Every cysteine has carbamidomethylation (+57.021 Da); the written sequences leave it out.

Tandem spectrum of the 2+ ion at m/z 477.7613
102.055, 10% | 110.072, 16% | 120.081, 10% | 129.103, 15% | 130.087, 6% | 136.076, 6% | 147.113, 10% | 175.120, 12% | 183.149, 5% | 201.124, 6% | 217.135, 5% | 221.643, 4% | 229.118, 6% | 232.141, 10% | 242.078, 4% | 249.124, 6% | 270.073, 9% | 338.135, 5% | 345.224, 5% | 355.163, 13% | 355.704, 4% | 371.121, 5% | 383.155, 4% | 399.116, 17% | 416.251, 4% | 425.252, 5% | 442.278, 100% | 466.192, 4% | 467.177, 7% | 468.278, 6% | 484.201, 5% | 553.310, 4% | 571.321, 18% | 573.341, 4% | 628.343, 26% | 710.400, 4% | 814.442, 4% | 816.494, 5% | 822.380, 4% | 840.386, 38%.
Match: PFHQALNK
Confidence in the match: 50%
Competing matches: LMHLDGLR, probability 10%
Matched peaks (top candidate): immonium H 110.072, immonium F 120.081, y1-H2O 129.103, y1-NH3 130.087, y1 147.113, a2 217.135, y6^2 355.704, y5 573.341, y6 710.400

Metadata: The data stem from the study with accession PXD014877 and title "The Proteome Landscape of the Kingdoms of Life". Recorded for this sample: organism: Gallus gallus; fraction: high-pH fraction 7. enzyme=trypsin. MS instrument: Q Exactive | fragmentation: HCD.